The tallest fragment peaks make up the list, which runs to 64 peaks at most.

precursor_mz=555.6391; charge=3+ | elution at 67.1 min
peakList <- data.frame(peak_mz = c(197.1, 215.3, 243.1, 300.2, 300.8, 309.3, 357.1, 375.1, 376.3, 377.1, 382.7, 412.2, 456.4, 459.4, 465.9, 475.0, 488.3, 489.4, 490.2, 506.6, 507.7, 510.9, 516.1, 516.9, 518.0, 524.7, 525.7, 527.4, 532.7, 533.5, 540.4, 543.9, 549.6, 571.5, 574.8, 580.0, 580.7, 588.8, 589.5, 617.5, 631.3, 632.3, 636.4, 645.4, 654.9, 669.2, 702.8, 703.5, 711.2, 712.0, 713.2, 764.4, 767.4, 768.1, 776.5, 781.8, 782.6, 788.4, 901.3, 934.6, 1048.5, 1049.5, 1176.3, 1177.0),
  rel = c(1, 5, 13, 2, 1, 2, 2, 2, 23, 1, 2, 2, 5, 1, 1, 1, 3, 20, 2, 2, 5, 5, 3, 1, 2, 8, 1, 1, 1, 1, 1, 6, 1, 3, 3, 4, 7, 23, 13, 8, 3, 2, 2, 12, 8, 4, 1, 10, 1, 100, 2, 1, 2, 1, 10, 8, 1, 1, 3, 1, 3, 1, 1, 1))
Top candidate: LENMYHLFQLK[TMT6plex], firm, 99%
Molecular formula: C75[13C]4H122N17[15N]O19S
Mass error: -0.3 ppm
Bond coverage: 9 of 10
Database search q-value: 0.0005
Neutral mass: 1663.895 Da
Stretches of unproven order: Y5-H6
Fragment assignments: 215.3 = a2; 243.1 = b2; 376.3 = y1; 377.1 = y1 isotope; 382.7 = y4^2+; 488.3 = b4; 489.4 = y2; 490.2 = y2 isotope; 518.0 = y10^3+; 524.7 = b8^2+; 588.8 = b9^2+; 589.5 = y7^2+; 617.5 = y3; 636.4 = b10-H2O^2+; 645.4 = b10^2+; 654.9 = y8^2+; 712.0 = y9^2+; 767.4 = y10-H2O^2+; 776.5 = y10^2+; 788.4 = b6; 901.3 = b7; 1048.5 = b8; 1049.5 = b8 isotope

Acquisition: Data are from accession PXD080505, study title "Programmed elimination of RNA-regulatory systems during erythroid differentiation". Species in the dataset: Homo sapiens and Mus musculus. Sample details: material: sorted blood reticulocytes; method: TMT multiplexed, SPS-MS3 with FAIMS; fraction: BPRP fraction 01. Digestion enzyme: trypsin. Dissociation method: CID. The fragment scans are low resolution (about ±0.5 m/z).